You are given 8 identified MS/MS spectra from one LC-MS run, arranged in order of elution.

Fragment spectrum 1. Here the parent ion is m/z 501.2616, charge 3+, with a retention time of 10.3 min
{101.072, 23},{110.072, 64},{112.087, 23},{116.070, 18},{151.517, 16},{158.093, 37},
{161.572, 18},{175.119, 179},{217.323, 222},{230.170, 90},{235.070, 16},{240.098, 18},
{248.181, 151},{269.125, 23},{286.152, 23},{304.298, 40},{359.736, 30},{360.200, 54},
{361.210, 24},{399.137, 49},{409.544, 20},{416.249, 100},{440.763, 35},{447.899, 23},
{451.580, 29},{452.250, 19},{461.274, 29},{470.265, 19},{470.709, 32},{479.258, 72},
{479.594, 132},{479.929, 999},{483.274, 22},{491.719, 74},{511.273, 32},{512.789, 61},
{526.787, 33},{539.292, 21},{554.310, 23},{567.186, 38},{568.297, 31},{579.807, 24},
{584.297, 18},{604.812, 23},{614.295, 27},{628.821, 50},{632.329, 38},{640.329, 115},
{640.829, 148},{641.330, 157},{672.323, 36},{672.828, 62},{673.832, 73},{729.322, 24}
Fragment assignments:
* 479.929 = precursor-CH4SO+++
* 175.119 = y1+
* 230.170 = intact tag
* 158.093 = y1-NH3+
* 526.787 = b5++
* 359.736 = b2++
* 361.210 = b1+
* 286.152 = y2-NH3+
* 101.072 = imm Q
* 112.087 = imm R-NH3
* 269.125 = y4++
* 483.274 = b4++
Call: (+229.16)-MK(+229.16)C(+57.02)SSM(+15.99)QR (confidence 90%)
Molecular formula: C54[13C]8H110N16[15N]2O18S3; Explained intensity: 40%

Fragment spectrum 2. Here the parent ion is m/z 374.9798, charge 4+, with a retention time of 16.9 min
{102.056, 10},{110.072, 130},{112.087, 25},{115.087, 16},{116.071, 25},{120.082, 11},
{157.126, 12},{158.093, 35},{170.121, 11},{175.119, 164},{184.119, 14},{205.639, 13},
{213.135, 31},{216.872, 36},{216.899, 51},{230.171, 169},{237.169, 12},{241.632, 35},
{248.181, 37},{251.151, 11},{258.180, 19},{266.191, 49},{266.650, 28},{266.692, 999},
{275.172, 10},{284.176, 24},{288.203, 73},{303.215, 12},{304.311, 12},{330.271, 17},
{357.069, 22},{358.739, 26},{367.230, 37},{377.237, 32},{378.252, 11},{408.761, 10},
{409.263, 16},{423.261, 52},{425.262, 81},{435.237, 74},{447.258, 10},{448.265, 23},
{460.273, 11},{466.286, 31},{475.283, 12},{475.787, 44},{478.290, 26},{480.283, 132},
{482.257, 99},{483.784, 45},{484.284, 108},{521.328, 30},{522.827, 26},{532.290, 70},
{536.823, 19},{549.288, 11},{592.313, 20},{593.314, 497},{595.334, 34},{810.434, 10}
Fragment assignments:
* 230.171 = intact tag
* 175.119 = y1+
* 480.283 = b4++
* 110.072 = imm H
* 425.262 = y3+
* 288.203 = y2+
* 423.261 = b3++
* 158.093 = y1-NH3+
* 213.135 = y3++
* 358.739 = b2++
* 112.087 = imm R-NH3
* 536.823 = b5++
* 102.056 = imm E
Call: (+229.16)-EK(+229.16)ENIHLR (confidence 99%)
Molecular formula: C60[13C]8H115N17[15N]2O18; Explained intensity: 26%

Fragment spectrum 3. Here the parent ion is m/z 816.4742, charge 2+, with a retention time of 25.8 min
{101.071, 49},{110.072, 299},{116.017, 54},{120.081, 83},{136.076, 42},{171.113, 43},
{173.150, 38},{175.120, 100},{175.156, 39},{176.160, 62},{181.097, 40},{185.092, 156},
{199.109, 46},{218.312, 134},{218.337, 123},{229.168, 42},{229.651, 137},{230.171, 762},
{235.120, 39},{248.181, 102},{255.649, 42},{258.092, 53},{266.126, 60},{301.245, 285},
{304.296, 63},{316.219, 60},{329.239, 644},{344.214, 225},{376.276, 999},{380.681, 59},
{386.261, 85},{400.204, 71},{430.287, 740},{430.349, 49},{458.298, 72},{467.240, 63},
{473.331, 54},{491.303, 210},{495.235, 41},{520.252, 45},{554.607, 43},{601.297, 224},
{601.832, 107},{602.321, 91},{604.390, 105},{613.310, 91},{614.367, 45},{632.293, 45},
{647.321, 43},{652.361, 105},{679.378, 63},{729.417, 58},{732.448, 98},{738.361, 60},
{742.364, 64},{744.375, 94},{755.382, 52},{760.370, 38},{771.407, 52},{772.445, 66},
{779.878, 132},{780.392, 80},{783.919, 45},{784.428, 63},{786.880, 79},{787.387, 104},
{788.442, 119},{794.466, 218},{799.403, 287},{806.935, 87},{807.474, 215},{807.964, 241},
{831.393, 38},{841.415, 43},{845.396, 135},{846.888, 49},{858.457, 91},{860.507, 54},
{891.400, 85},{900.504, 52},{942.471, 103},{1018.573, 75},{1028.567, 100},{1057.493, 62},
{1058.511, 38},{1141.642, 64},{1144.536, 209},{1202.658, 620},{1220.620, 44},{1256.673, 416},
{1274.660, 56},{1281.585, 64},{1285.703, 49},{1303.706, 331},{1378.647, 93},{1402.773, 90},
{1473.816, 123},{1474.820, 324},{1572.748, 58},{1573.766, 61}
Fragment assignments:
* 376.276 = y1+
* 230.171 = intact tag
* 430.287 = b2+
* 329.239 = b1+
* 1202.658 = y9+
* 1256.673 = b10+
* 1303.706 = y10+
* 301.245 = a1+
* 807.964 = precursor-NH3++
* 807.474 = precursor-H2O++
* 491.303 = y2+
* 185.092 = int(PS)
* 601.832 = y9++
* 604.390 = y3+
* 652.361 = y10++
* 1028.567 = b8+
* 732.448 = y4+
* 1018.573 = y7+
* 772.445 = b6+
* 1141.642 = b9+
* 860.507 = y5+
* 900.504 = b7+
* 1285.703 = y10-H2O+
* 101.071 = imm Q
* 199.109 = int(TP)
* 614.367 = b4+
* 171.113 = int(TP-CO)
* 181.097 = int(TP-H2O)
Call: (+229.16)-VTPSGTQQIDK(+229.16) (confidence 99%)
Molecular formula: C65[13C]8H124N16[15N]2O23; Explained intensity: 51%
Apparently also in the isolation window: (+229.16)-NPC(+57.02)PTPPYHHQMPPPHSDTVEFYQR [z=4] - y1+ 175.120, b3+ 601.297, y4+ 613.310, b5+ 799.403, y7+ 942.471, y8+ 1057.493, y9+ 1144.536, y10+ 1281.585, y11+ 1378.647, y13+ 1572.748

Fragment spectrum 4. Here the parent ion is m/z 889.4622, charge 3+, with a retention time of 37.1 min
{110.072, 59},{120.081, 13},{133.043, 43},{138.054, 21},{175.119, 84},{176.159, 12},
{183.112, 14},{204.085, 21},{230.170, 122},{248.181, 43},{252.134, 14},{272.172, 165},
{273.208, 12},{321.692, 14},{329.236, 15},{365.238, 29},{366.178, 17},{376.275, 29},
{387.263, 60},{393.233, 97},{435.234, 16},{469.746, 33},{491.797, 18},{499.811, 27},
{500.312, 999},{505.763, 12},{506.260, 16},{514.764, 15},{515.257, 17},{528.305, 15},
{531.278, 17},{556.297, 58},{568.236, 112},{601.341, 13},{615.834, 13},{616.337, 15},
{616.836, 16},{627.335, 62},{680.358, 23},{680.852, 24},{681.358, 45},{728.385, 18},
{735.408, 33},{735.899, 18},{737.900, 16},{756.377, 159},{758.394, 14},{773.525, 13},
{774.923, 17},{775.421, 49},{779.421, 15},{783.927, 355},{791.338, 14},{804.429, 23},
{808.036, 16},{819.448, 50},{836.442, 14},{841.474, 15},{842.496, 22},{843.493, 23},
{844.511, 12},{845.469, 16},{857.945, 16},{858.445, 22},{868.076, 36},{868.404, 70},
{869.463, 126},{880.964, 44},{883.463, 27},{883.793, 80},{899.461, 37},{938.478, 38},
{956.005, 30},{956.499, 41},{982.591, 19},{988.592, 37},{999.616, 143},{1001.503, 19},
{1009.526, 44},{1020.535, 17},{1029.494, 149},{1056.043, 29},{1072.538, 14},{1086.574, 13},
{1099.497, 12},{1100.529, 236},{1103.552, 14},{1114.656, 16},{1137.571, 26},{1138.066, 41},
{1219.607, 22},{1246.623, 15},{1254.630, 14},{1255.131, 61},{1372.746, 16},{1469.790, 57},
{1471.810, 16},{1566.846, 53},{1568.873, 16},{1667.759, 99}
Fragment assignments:
* 500.312 = y6++
* 783.927 = y12++
* 1100.529 = b7+
* 756.377 = b4+
* 1029.494 = b6+
* 999.616 = y6+
* 869.463 = b5+
* 230.170 = intact tag
* 568.236 = int(PPGNSD)
* 1667.759 = b13+
* 393.233 = b1+
* 175.119 = y1+
* 883.793 = precursor-NH3+++
* 627.335 = b3+
* 387.263 = y4++
* 556.297 = b2+
* 1469.790 = y11+
* 1566.846 = y12+
* 819.448 = y13++
* 775.421 = y12-NH3++
* 133.043 = imm C(cam)
* 1138.066 = y18++ 13C
* 956.499 = y15++ 13C
* 899.461 = y14++
* 735.408 = y11++
* 956.005 = y15++
* 1056.043 = y17++
* 365.238 = a1+
* 883.463 = precursor-H2O+++
* 1137.571 = y18++
* 982.591 = y6-NH3+
* 1001.503 = a6+
* 491.797 = y6-NH3++
* 728.385 = a4+
* 774.923 = y12-H2O++
* 366.178 = int(PPGN)
* 1372.746 = y10+
* 528.305 = a2+
* 1246.623 = b18++
* 1072.538 = a7+
* 252.134 = int(PPG)
* 601.341 = y8++
* 773.525 = y4+
Call: (+229.16)-YYAELC(+57.02)APPGNSDPEQLK(+229.16)R (confidence 99%)
Molecular formula: C112[13C]8H186N28[15N]2O36S; Explained intensity: 72%

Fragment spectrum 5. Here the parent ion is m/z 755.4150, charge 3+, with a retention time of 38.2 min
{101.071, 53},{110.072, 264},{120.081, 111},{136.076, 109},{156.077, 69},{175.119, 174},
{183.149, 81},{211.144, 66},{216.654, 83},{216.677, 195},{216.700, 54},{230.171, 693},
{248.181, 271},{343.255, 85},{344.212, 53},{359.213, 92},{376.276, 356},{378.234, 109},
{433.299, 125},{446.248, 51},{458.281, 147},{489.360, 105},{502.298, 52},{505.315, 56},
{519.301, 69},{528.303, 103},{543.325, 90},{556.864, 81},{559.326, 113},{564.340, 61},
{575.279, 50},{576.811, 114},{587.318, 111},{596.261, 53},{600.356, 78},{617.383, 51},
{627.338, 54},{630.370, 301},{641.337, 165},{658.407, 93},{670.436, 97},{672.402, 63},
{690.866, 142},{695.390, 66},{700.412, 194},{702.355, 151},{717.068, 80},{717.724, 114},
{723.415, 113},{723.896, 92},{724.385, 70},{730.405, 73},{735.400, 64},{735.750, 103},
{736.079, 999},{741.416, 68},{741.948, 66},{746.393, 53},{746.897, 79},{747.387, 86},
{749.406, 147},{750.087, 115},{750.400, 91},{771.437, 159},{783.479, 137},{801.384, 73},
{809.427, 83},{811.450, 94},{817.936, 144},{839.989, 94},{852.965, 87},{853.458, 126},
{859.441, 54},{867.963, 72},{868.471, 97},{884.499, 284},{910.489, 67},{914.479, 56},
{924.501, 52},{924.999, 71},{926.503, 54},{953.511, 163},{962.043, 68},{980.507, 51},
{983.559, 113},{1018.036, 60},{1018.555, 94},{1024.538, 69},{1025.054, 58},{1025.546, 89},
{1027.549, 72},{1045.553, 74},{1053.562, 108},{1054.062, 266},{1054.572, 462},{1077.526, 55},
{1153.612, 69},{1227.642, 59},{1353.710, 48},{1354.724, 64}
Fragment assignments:
* 230.171 = intact tag
* 630.370 = b4+
* 884.499 = y9+
* 175.119 = y1+
* 641.337 = b10++
* 953.511 = y19++
* 749.406 = precursor-H2O+++
* 817.936 = y16++
* 690.866 = b11++
* 853.458 = y17++
* 576.811 = b9++
* 559.326 = b3+
* 983.559 = y10+
* 868.471 = b15++ 13C
* 359.213 = b1+
* 809.427 = y16-NH3++
* 1045.553 = b19++
* 730.405 = b12-H2O++
* 867.963 = b15++
* 924.999 = b16++ 13C
* 519.301 = b8++
* 1227.642 = y12+
* 859.441 = b15-NH3++
* 101.071 = imm Q
* 924.501 = b16++
* 446.248 = b2+
Call: (+229.16)-ESLAPPGRDEVPGSLLGQGR (confidence 98%)
Molecular formula: C94[13C]4H163N28[15N]O32; Explained intensity: 30%

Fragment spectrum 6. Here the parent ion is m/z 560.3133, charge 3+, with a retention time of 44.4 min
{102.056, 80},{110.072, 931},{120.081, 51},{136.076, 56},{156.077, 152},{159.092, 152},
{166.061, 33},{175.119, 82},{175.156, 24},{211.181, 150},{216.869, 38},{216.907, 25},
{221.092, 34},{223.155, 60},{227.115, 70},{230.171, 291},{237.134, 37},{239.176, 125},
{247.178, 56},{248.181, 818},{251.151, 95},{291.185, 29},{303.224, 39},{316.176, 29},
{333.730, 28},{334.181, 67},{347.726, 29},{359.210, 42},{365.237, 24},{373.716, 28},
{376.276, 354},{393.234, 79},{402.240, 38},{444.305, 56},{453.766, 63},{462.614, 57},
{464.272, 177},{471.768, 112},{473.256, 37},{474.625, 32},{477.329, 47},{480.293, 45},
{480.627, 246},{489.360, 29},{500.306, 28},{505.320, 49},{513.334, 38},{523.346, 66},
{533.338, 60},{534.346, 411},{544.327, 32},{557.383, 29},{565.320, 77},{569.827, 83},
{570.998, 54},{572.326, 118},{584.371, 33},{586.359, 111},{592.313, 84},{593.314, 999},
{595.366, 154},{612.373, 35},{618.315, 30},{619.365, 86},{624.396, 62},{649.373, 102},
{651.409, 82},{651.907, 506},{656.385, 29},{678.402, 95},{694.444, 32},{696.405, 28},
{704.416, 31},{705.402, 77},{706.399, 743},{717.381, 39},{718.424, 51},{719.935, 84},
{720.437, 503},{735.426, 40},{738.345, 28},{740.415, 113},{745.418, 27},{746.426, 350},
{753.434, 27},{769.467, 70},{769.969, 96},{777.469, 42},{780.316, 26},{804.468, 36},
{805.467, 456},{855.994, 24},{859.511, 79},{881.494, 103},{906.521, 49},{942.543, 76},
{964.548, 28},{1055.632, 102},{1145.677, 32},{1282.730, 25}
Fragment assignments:
* 376.276 = y1+
* 230.171 = intact tag
* 159.092 = imm W
* 572.326 = b3+
* 740.415 = b5+
* 102.056 = imm E
* 523.346 = y2+
* 624.396 = y3+
* 120.081 = imm F
* 359.210 = b1+
* 735.426 = y4-H2O+
* 473.256 = b2+
* 544.327 = a3+
* 753.434 = y4+
Call: (+229.16)-ENVPAWETFK(+229.16) (confidence 90%)
Molecular formula: C73[13C]8H121N15[15N]2O21; Explained intensity: 12%

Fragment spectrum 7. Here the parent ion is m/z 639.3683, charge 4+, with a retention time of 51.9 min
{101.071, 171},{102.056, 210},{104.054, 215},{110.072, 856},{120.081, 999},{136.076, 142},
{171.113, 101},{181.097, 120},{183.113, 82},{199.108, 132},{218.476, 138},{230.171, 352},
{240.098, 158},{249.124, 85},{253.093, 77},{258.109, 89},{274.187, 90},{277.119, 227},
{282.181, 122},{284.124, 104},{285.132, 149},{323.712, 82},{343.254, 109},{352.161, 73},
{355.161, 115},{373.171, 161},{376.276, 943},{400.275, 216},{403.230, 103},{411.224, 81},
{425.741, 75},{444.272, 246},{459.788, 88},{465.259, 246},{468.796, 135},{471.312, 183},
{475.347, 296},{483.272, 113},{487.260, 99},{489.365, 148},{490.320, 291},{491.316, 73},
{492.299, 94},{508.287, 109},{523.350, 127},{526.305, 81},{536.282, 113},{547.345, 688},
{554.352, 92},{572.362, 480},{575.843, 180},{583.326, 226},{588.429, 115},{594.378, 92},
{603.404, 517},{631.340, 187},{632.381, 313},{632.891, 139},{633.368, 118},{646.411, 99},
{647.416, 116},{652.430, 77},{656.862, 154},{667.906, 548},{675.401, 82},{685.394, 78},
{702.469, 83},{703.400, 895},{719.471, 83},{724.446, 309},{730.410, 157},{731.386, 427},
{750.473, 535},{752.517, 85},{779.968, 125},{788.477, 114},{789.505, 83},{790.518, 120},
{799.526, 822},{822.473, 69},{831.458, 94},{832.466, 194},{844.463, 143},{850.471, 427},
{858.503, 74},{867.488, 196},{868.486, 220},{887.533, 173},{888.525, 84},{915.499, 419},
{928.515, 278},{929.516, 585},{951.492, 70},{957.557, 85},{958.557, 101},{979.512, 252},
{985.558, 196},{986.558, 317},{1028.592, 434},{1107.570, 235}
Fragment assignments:
* 120.081 = imm F
* 376.276 = y1+
* 703.400 = b4+
* 110.072 = imm H
* 799.526 = y5+
* 667.906 = y10++
* 572.362 = b3+
* 850.471 = b5+
* 230.171 = intact tag
* 632.381 = y9++
* 724.446 = y11++
* 475.347 = y2+
* 979.512 = b6+
* 1107.570 = b7+
* 277.119 = int(FE)
* 104.054 = imm M
* 102.056 = imm E
* 832.466 = b5-H2O+
* 471.312 = b2+
* 575.843 = y8++
* 101.071 = imm Q
* 240.098 = int(EQ-H2O)
* 468.796 = y6++
* 779.968 = y12-NH3++
* 588.429 = y3+
* 788.477 = y12++
* 343.254 = b1+
* 554.352 = b3-H2O+
* 258.109 = int(EQ)
* 249.124 = int(FE-CO)
* 702.469 = y4+
* 526.305 = y7++
* 685.394 = b4-H2O+
* 253.093 = int(DH)
* 352.161 = int(VDH)
* 822.473 = a5+
Call: (+229.16)-IQTMFEQLALVDHPNIVK(+229.16) (confidence 99%)
Molecular formula: C111[13C]8H194N26[15N]2O31S; Explained intensity: 49%
Apparently also in the isolation window: (+229.16)-DALSDLALHFLNK(+229.16) [z=3] - y2+ 490.320, y3+ 603.404, y4+ 750.473, b6+ 844.463, y5+ 887.533, b7+ 915.499

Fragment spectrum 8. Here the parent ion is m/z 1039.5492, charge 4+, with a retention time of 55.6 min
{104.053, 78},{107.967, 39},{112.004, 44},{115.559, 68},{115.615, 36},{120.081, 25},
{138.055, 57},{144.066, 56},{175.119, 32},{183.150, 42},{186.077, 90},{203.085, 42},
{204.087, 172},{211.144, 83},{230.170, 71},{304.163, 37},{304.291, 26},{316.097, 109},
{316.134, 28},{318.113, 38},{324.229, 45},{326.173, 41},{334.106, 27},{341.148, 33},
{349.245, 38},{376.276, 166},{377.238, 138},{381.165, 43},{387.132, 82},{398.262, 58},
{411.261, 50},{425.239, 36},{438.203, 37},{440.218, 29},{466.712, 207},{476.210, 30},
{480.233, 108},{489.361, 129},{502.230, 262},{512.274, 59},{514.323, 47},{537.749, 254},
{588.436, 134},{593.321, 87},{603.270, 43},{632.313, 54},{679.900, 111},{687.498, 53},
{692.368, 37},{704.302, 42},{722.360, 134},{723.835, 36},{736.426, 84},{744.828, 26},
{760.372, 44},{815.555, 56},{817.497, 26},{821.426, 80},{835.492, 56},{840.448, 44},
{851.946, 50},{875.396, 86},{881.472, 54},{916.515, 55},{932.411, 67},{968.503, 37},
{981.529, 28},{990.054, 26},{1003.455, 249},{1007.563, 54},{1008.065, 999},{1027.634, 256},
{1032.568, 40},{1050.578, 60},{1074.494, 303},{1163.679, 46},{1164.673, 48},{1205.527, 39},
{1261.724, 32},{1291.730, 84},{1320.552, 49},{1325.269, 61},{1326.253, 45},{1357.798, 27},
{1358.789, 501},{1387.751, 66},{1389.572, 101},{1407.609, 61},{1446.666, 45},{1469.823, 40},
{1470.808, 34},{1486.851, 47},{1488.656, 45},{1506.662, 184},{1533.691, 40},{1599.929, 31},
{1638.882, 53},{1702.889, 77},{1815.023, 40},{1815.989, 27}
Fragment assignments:
* 1358.789 = y10+
* 1074.494 = b9+
* 1027.634 = y7+
* 1003.455 = b8+
* 1506.662 = b13+
* 376.276 = y1+
* 588.436 = y3+
* 489.361 = y2+
* 679.900 = y10++
* 316.097 = int(MDS-H2O)
* 1389.572 = b12-H2O+
* 875.396 = b6+
* 104.053 = imm M
* 230.170 = intact tag
* 932.411 = b7+
* 1325.269 = y22++
* 1407.609 = b12+
* 512.274 = int(PLDVS)
* 815.555 = y5+
* 632.313 = b4+
* 687.498 = y4+
* 411.261 = int(PLIS)
* 1320.552 = b11+
* 514.323 = y7++
* 1486.851 = y11+
* 1488.656 = b13-H2O+
* 324.229 = int(PLI)
* 760.372 = b5+
* 326.173 = int(PLD)
* 1815.023 = y14+
* 1469.823 = y11-NH3+
* 1205.527 = b10+
* 318.113 = int(AMD)
* 425.239 = int(PLDV)
* 341.148 = int(PDQ)
* 1261.724 = y9+
* 1599.929 = y12+
* 440.218 = int(PDQV)
* 334.106 = int(MDS)
* 120.081 = imm F
Call: (+229.16)-ETGDQDGAAMDSVPLISPLDVSQLQPSFPDQVVIK(+229.16) (confidence 99%)
Molecular formula: C177[13C]8H298N42[15N]2O61S; Explained intensity: 43%

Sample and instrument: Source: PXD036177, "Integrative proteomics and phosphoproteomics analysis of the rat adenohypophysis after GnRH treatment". Origin (species): Rattus norvegicus. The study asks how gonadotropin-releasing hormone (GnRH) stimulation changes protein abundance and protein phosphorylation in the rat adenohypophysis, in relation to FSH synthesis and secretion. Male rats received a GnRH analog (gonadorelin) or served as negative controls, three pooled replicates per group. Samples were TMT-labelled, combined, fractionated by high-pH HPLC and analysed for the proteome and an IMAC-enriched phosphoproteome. Sample conditions: material: adenohypophysis; multiplexed conditions: negative control and GnRH (gonadorelin) treated. Peptides were produced with trypsin as the protease. The instrument was Q Exactive HF, and the fragmentation method was HCD.